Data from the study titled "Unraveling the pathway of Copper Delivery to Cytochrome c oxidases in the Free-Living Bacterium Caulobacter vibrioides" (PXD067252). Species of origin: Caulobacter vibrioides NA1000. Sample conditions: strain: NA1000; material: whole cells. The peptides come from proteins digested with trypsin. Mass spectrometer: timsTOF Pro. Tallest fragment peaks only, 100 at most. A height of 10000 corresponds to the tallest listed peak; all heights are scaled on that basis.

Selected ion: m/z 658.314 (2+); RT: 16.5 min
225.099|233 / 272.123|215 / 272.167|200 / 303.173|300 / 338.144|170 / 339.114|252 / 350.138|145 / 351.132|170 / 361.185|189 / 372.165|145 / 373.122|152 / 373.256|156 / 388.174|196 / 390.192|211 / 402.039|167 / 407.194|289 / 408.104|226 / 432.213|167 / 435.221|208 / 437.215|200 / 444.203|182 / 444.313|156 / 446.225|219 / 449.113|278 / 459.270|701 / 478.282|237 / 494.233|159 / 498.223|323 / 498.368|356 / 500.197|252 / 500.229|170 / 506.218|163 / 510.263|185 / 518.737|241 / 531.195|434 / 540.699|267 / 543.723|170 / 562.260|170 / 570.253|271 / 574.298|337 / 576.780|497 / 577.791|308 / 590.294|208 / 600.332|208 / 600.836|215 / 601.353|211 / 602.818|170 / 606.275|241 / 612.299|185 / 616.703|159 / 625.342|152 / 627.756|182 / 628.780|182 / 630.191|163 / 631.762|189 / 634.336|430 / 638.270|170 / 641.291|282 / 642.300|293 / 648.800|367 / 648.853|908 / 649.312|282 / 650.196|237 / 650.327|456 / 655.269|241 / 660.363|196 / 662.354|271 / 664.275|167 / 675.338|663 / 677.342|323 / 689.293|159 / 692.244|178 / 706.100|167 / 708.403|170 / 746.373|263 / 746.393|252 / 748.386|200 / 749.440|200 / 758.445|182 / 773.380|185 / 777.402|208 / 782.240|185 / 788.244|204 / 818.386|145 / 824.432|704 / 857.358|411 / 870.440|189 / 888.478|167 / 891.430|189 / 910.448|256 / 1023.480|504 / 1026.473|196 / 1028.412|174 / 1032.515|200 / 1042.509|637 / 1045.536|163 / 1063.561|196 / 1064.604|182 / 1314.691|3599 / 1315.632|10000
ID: YKDYATN(+0.98)AAAAR
Estimated probability: 60%
Also possible: none close
Interpreted peaks:
y5+	459.27
y6+ +N(+0.98)	574.30
y7+ +T	675.34
y8+ +A	746.37
y11++ +KDY	576.78
b3+ +YKD	407.19
b4+ +Y	570.25
b5+ +A	641.29
b7+ +TN(+0.98)	857.36
b9++ +AA	500.23
y9-H2O+	891.43
y9-H2O++	446.23
b11-H2O++	562.26
prec-H2O++	649.31